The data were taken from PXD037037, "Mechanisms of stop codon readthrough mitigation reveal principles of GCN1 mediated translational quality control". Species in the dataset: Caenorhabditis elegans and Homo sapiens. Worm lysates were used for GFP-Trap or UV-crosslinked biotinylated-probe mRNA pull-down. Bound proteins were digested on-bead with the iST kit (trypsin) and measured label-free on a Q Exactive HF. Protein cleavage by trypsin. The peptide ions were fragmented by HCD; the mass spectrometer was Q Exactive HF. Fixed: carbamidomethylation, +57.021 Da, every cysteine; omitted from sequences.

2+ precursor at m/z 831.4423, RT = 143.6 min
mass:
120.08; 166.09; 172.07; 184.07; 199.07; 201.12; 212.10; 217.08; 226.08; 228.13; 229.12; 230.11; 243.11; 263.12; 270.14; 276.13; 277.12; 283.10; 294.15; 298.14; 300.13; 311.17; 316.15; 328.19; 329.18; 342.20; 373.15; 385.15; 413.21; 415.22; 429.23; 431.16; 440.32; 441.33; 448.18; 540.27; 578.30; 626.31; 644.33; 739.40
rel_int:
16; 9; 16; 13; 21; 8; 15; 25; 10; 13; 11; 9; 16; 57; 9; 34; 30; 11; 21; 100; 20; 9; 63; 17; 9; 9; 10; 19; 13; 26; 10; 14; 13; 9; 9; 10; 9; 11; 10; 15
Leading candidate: DTVVQTLVDLLGNQF
Chance of being right: 99%
Alternatives: -
PTMs: none | Chemical formula: C74H120N18O25 | Mass error: +1.7 ppm | Backbone bonds with an ion: 7 of 14 | Protein: AP-2 complex subunit alpha (apa-2, Q22601) | Species: Caenorhabditis elegans | Observed mass: 1660.870 Da
Assigned peaks:
166.09	y1
294.15	y2
578.30	y5
217.08	b2
316.15	b3
415.22	b4
644.33	b6
276.13	y2-H2O
277.12	y2-NH3
448.18	y4-NH3
199.07	b2-H2O
298.14	b3-H2O
626.31	b6-H2O
739.40	b7-H2O
172.07	int(GN)
201.12	int(TV)
212.10	int(QT-H2O)
228.13	int(VQ)
229.12	int(DL)
230.11	int(QT)
243.11	int(NQ)
300.13	int(GNQ)
311.17	int(VQT-H2O)
328.19	int(LVD)
329.18	int(VQT)
342.20	int(DLL)
413.21	int(LGNQ)
429.23	int(TLVD)
120.08	F immonium